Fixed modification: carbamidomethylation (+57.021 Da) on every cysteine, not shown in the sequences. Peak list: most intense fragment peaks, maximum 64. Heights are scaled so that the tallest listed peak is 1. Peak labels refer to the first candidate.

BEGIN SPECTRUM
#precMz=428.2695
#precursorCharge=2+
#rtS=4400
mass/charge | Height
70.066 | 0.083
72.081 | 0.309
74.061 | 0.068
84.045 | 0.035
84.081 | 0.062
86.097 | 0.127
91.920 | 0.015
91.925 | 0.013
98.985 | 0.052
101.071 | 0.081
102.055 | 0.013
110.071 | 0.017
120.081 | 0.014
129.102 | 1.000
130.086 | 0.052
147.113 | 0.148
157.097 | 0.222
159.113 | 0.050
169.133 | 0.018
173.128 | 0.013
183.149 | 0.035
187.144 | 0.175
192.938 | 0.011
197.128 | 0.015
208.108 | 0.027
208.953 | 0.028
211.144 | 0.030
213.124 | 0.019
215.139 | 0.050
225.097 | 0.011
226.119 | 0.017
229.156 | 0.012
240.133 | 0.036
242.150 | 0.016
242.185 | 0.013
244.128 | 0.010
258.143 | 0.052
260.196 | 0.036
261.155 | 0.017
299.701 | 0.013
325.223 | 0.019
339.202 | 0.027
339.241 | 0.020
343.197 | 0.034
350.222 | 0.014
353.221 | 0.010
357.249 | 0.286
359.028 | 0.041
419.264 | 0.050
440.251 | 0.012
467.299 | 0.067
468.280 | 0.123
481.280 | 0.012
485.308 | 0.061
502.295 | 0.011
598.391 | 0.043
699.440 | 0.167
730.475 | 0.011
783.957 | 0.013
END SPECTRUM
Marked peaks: imm. P (70.07); imm. V (72.08); imm. T (74.06); imm. Q-NH3 (84.05); imm. K-NH3 (84.08); imm. L/I (86.10); imm. Q (101.07); a2+ (129.10); y1-NH3+ (130.09); y1+ (147.11); b2+ (157.10); internal-PL-CO (183.15); internal-TI-CO (187.14); internal-TI-H2O (197.13); internal-PL (211.14); internal-TI (215.14); internal-QP (226.12); b3-H2O+ (240.13); internal-IQ (242.15); y2-H2O+ (242.19); b3+ (258.14); y2+ (260.20); y5++ (299.70); internal-IQP (339.20); y3-H2O+ (339.24); internal-TIQ (343.20); y6++ (350.22); b4-H2O+ (353.22); y3+ (357.25); prec-H2O++ (419.26); internal-TIQP (440.25); y4-H2O+ (467.30); y4-NH3+ (468.28); b5-H2O+ (481.28); y4+ (485.31); y5+ (598.39); y6+ (699.44)
Top hit: GVTIQPLK [almost certain, 99%]
Molecular formula: C39H70N10O11; Error: +2.2 ppm; Bonds covered: 6 of 7; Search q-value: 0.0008; Neutral mass: 854.524 Da; Order taken from the database: G1-V2

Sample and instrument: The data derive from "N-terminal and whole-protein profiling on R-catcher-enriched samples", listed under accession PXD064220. The sample comes from Homo sapiens. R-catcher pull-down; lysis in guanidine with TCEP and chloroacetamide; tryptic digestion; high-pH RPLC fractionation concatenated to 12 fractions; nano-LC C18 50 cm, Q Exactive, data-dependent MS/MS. Experimental condition: material: cell line lysate, R-catcher-enriched proteins; treatment: R-catcher pull-down (N-terminal arginylation binder); extract: whole-protein tryptic digest, high-pH RPLC fractionated; fraction: high-pH fraction 02. The digestion used trypsin. Tandem mass spectra were obtained on Q Exactive by means of HCD fragmentation.